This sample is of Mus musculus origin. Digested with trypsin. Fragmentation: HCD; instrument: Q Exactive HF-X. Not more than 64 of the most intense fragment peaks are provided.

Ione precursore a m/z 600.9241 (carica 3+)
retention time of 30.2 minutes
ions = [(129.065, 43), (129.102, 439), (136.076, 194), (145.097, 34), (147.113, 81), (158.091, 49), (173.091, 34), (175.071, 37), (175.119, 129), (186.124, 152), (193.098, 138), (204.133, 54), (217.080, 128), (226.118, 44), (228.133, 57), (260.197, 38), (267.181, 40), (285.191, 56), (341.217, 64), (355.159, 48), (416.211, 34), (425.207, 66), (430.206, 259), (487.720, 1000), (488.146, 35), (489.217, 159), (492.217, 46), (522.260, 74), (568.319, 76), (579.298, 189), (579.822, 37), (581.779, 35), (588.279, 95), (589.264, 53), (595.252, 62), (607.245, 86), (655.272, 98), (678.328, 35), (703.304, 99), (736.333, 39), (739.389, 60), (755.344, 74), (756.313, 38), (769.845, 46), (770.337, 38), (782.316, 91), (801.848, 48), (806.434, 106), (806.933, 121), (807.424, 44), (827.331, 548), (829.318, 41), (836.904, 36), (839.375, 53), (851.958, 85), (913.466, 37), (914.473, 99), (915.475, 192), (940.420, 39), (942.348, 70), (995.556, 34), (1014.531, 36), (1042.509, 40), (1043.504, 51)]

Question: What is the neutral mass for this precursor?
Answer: 1799.750 Da, which is the difference m/z − 1.00728 multiplied by 3.

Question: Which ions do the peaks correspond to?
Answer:
m/z 175.119: y1 +R
m/z 425.207: y3 +YS
m/z 588.279: y4 +Y
m/z 703.304: y5 +D
m/z 430.206: y6(2+) +R
m/z 487.720: y7(2+) +D
m/z 655.272: y10(2+) +GYD
m/z 489.217: y11(3+) +R
m/z 492.217: b4
m/z 827.331: b7 +GYD
m/z 942.348: b8 +D
m/z 607.245: b10(2+) +RD
m/z 158.091: y1-17
m/z 782.316: y12-17(2+)
m/z 193.098: a2
m/z 595.252: precursor-17(3+)
m/z 136.076: Y immonium

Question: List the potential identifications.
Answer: GYDRGYDDRDYYSR - 99%